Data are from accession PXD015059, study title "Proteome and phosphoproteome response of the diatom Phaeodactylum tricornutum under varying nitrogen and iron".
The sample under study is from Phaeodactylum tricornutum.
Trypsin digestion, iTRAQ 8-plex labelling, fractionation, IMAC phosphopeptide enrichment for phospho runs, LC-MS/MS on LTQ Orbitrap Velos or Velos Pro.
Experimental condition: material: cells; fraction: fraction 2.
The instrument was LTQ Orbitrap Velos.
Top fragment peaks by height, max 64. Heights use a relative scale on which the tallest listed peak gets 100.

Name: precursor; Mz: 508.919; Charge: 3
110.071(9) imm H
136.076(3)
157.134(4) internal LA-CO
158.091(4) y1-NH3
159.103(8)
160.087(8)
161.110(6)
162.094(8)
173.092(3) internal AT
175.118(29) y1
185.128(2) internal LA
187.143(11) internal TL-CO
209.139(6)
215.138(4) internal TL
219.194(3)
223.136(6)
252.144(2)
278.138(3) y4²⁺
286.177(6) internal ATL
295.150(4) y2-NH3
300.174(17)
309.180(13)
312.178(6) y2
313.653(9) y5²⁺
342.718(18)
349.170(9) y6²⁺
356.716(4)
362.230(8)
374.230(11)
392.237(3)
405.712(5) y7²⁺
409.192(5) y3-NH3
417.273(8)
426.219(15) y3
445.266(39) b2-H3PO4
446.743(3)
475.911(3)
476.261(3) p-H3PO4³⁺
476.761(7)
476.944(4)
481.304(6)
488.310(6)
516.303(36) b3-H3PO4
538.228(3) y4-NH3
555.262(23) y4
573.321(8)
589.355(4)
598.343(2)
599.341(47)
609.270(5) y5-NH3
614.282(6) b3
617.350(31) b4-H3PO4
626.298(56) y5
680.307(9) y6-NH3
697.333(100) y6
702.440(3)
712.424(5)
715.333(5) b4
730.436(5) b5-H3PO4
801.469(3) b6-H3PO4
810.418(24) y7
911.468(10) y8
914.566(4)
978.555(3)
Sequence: (+304.21)-S(+79.97)AATLAAENHR
Certainty: very strong, 99%
Modifications: an iTRAQ 8-plex tag on the N-terminus and phosphorylation on S1 | Molecular formula: C53[13C]7H102N20[15N]O23P | Calculated monoisotopic mass: 1523.7400 Da | Matched intensity: 67% | Order not fixed by the main ion series: S1-A3